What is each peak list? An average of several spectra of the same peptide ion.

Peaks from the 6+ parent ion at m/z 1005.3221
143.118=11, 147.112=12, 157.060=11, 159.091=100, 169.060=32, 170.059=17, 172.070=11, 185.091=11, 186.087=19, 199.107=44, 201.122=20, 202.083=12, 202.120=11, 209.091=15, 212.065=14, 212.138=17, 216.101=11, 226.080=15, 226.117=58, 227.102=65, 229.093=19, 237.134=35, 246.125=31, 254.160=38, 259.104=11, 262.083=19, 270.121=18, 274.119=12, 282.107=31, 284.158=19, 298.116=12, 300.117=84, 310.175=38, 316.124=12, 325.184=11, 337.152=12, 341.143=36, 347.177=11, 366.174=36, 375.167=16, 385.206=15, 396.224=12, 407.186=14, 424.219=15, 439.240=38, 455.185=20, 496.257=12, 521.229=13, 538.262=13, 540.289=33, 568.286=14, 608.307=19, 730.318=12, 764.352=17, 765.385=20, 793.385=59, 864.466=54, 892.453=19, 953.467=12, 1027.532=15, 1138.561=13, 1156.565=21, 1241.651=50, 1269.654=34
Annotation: 147.112 (y1), 310.175 (y2), 424.219 (y3), 538.262 (y4), 764.352 (y6), 186.087 (b2), 439.240 (b4), 568.286 (b5), 793.385 (b7), 892.453 (b8), 1156.565 (b10), 1269.654 (b11), 407.186 (y3-NH3), 521.229 (y4-NH3), 169.060 (b2-NH3), 1138.561 (b10-H2O), 540.289 (a5), 864.466 (a8), 1241.651 (a11), 259.104 (internal SNG), 282.107 (internal PSD-H2O), 300.117 (internal PSD), 325.184 (internal PQV), 341.143 (internal PEN), 375.167 (internal LTC(+57.02)), 455.185 (internal PENN), 496.257 (internal KGFY), 608.307 (internal PREPQ), 159.091 (imm W)
Leading candidate: GQPREPQVYTLPPSREEM(+15.99)TKNQVSLTC(+57.02)LVKGFYPSDIAVEWESNGQPENNYK - low; alternatively GQPREPQVYTLPPSREEMTKNQVSLTC(+57.02)LVKGFYPSDIAVEW(+15.99)ESNGQPENNYK - very low

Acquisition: For these spectra the fragmentation method was HCD.